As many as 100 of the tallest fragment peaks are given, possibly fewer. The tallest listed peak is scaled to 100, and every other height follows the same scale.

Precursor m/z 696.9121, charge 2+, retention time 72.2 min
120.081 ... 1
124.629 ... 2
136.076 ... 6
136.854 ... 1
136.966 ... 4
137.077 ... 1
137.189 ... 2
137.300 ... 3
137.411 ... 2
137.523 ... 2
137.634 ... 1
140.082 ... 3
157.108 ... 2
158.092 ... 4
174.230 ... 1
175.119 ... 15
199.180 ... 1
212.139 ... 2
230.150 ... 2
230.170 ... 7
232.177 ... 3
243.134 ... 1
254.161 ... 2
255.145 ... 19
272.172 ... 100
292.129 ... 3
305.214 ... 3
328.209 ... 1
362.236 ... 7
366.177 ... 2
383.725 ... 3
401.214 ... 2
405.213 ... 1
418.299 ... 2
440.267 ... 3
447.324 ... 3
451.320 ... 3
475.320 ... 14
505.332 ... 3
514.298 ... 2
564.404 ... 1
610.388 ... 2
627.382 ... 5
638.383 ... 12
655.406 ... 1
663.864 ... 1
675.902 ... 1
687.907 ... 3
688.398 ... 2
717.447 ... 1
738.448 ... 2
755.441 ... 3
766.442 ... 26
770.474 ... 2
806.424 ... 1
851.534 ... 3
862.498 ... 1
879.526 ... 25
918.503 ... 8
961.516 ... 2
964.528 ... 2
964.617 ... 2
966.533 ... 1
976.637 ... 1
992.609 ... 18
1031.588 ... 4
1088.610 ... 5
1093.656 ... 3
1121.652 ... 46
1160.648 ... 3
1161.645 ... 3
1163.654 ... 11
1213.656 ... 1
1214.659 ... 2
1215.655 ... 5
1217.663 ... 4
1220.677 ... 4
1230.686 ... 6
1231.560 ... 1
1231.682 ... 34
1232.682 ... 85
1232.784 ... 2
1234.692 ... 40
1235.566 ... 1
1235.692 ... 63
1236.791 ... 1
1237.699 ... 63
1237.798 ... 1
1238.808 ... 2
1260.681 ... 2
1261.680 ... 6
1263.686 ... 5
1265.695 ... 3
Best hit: (+304.21)-GLYQLLEPR
How sure: almost certain
Next best: none in contention
Elemental formula: C58[13C]7H106N14[15N]2O17
Precursor error: -0.1 ppm
Backbone bonds with an ion: 8 of 8
From protein: V-type proton ATPase subunit E 1 (Atp6v1e1, P50518)
Protein's organism: Mus musculus
Neutral mass: 1391.810 Da
Fragment matches:
* 272.172 = y2
* 1121.652 = b7
* 766.442 = b4
* 879.526 = b5
* 255.145 = y2-NH3
* 992.609 = b6
* 175.119 = y1
* 475.320 = b2
* 638.383 = b3
* 918.503 = y7
* 362.236 = b1
* 136.076 = immonium Y
* 627.382 = y5
* 158.092 = y1-NH3
* 1031.588 = y8
* 687.907 = prec-H2O++
* 1093.656 = a7
* 755.441 = y6
* 292.129 = int(YQ)
* 305.214 = intact tag
* 447.324 = a2
* 851.534 = a5
* 514.298 = y4
* 254.161 = y2-H2O
* 401.214 = y3
* 610.388 = a3
* 688.398 = prec-NH3++
* 738.448 = a4
* 964.617 = a6
* 157.108 = y1-H2O
* 243.134 = int(LE)
* 405.213 = int(LYQ)
* 862.498 = b5-NH3

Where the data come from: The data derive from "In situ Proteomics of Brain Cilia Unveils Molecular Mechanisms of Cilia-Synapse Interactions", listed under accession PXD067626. organism=Mus musculus. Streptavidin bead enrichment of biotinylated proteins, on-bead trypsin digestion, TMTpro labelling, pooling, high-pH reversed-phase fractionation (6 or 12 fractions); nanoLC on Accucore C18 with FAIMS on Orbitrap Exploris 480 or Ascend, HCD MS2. enzyme=trypsin. Method used for fragmentation: HCD.